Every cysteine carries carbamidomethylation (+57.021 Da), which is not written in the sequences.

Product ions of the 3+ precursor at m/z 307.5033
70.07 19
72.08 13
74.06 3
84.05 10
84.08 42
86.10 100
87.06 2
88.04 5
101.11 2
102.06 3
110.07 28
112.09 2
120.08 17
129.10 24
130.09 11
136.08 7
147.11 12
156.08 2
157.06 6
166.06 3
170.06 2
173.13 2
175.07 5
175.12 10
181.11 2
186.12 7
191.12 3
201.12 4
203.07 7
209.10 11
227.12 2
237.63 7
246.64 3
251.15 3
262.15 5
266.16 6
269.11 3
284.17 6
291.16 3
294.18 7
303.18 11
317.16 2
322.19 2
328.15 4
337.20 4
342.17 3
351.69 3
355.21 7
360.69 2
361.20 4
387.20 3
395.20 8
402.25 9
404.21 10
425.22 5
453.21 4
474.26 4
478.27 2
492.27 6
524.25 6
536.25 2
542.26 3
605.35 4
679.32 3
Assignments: 147.11: y1 | 74.06: y1^2+ | 284.17: y2 | 355.21: y3 | 492.27: y4 | 246.64: y4^2+ | 605.35: y5 | 303.18: y5^2+ | 360.69: y6^2+ | 404.21: y7^2+ | 201.12: b2 | 129.10: y1-H2O | 130.09: y1-NH3 | 266.16: y2-H2O | 337.20: y3-H2O | 474.26: y4-H2O | 351.69: y6-H2O^2+ | 395.20: y7-H2O^2+ | 173.13: a2 | 175.07: int. SD-CO | 181.11: int. HA-CO | 203.07: int. SD | 209.10: int. HA | 251.15: int. LH | 322.19: int. LHA | 453.21: int. SDLH | 84.08: immonium K-NH3 | 86.10: immonium L/I | 88.04: immonium D | 101.11: immonium K | 110.07: immonium H
First choice: LSDLHAHK
Estimated confidence: 99%
Modifications: none | Molecular formula: C40H65N13O12 | Precursor error: +0.5 ppm | Backbone bonds with an ion: 7 of 7 | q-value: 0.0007 | Precursor neutral mass: 919.488 Da | Specificity: one end was not made by the enzyme | Stretches of unproven order: none

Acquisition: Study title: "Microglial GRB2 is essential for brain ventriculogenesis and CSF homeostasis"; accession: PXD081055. Sample: Mus musculus. Experimental condition: material: whole brain; genotype: wild type (Grb2 fl/fl control). The sample was digested using trypsin. Instrument = Q Exactive Plus; fragmentation = HCD.